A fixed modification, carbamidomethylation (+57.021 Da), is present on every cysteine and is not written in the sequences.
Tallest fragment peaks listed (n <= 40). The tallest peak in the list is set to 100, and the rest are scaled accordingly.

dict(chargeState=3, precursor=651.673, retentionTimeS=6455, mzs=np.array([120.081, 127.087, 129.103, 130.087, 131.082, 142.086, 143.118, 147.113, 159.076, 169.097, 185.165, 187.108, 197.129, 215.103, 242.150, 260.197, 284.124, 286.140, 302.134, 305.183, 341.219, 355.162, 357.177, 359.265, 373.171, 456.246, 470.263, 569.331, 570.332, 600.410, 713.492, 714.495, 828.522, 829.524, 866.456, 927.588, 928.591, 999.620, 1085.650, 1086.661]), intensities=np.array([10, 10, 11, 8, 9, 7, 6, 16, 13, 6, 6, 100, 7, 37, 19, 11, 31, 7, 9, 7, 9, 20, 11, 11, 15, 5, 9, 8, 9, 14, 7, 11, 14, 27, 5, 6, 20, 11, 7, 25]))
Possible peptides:
* AAVIGSGMTGLETAEFLASK | low, 60%
Annotation: {"120.08": "imm F", "129.10": "y1-H2O", "130.09": "y1-NH3", "147.11": "y1", "242.15": "b3", "305.18": "y3", "866.46": "y8"}
Probable co-eluting peptide: DVSAVDLGAIVIK, charge 2, m/z 650.38; its peaks: b2 215.10, y2 260.20, b3 302.13, y3 359.27, b4 373.17, y6 600.41, y7 713.49, y8 828.52, y9 927.59, y11 1085.65

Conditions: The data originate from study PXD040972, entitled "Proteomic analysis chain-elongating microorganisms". Sample details: organism: Clostridium kluyveri-dominated enrichment culture; material: cell pellet; medium: mineral medium. Protein digestion was performed with trypsin. The peptide ions were fragmented by HCD; the mass spectrometer was Q Exactive.